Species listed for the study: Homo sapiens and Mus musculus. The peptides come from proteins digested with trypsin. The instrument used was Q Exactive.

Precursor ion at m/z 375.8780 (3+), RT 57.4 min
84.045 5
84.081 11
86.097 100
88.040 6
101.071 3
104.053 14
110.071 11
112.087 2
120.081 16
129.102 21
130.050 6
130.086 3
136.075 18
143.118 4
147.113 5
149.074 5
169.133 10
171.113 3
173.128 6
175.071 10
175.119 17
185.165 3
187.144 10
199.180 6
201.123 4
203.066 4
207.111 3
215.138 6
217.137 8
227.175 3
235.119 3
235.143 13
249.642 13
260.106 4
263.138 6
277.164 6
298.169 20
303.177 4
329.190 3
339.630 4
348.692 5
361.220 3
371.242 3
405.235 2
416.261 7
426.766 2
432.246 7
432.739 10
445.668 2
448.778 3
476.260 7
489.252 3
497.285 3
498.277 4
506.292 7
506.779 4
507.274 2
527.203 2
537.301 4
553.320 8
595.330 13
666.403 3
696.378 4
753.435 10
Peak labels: 175.12 (y1) | 303.18 (y2) | 416.26 (y3) | 553.32 (y4) | 277.16 (y4^2+) | 666.40 (y5) | 753.44 (y6) | 476.26 (b8^2+) | 432.25 (y7-H2O^2+) | 432.74 (y7-NH3^2+) | 217.14 (a2) | 173.13 (internal-SL-CO) | 201.12 (internal-SL) | 260.11 (internal-MQ) | 84.05 (imm Q-NH3) | 86.10 (imm L/I) | 101.07 (imm Q) | 104.05 (imm M) | 110.07 (imm H) | 112.09 (imm R-NH3)
Matches: {"IMQSLHLQR": "99%"}
PTMs: none
Elemental formula: C48H84N16O13S
Monoisotopic mass: 1124.6124 Da
Precursor mass error: -0.2 ppm
Intensity explained: 46%
Cleavages seen: 6 of 8
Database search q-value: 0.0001
Source protein: Rho GTPase-activating protein 12 (ARHGAP12, Q8IWW6)
Position in protein: 94-102